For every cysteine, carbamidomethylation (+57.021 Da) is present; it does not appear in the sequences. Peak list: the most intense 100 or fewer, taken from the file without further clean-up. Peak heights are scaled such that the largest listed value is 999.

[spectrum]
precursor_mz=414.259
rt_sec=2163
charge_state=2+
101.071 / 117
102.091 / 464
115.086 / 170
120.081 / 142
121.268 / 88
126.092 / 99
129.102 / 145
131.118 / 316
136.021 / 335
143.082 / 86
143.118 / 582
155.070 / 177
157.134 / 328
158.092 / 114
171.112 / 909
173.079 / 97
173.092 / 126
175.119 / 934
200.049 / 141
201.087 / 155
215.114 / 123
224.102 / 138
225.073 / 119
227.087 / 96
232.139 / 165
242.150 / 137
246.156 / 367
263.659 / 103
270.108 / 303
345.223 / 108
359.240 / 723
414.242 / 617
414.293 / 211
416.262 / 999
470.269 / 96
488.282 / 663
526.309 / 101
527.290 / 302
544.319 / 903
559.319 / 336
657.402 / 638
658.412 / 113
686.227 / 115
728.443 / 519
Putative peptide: VALQAIGR
Match probability: 0.99
Molecular formula: C36H66N12O10; Theoretical neutral mass: 826.5025 Da; Explained intensity: 48%; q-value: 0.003; Neutral mass: 826.503 Da; Order taken from the database: none
Interpreted peaks:
175.119,y1
232.139,y2
345.223,y3
416.262,y4
544.319,y5
657.402,y6
728.443,y7
171.112,b2
158.092,y1-NH3
215.114,y2-NH3
527.290,y5-NH3
143.118,a2
242.150,internal LQ
101.071,immonium Q

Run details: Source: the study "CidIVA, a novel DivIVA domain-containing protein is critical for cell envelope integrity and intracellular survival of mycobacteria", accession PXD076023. Experimental condition: organism: Mycobacterium smegmatis; material: cell lysate immunoprecipitate; treatment: anti-FLAG pull-down; time: 12 h growth. Peptides were produced with trypsin as the protease. Spectra were acquired by HCD fragmentation; the instrument was orbitrap.